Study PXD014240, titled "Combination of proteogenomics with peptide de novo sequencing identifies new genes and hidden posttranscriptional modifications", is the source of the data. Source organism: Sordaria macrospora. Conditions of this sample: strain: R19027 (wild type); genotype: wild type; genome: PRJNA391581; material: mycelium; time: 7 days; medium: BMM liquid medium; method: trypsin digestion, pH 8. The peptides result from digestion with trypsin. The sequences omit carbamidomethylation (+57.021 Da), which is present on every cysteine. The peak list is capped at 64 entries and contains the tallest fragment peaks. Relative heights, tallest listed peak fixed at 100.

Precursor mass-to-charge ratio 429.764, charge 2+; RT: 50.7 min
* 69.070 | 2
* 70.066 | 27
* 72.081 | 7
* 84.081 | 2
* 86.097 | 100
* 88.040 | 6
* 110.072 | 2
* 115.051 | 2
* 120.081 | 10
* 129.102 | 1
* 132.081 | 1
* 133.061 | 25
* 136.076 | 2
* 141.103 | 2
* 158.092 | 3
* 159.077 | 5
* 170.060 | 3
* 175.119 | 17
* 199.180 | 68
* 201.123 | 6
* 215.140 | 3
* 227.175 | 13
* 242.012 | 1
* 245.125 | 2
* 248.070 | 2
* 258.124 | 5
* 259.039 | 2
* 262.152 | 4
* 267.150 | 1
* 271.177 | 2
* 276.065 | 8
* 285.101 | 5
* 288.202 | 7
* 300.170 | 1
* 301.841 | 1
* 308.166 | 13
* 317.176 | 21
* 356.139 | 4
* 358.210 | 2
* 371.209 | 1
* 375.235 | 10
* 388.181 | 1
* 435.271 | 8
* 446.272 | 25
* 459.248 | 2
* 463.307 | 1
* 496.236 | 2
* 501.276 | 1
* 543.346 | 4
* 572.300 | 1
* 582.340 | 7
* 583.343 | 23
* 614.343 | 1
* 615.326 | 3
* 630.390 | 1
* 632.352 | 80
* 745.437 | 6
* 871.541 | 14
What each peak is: 86.097 imm. L/I | 632.352 y5 | 199.180 a2 | 446.272 y4 | 175.119 y1 | 308.166 y5-NH3 2+ | 227.175 b2 | 375.235 y3 | 745.437 y6 | 201.123 internal LS | 258.124 internal WA | 262.152 y2 | 158.092 y1-NH3 | 615.326 y5-NH3 | 358.210 y3-NH3 | 245.125 y2-NH3 | 614.343 y5-H2O | 371.209 internal IWA | 300.170 internal IW
Putative peptide: IIWALSR
Match confidence: 99%
Not ruled out: none
Calculated monoisotopic mass: 857.5123 Da; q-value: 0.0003; Source protein: Phosphoinositide phospholipase C (SMACR_07075, A0A8S8ZLH2); Location: 447-453; Order not shown by the fragments: none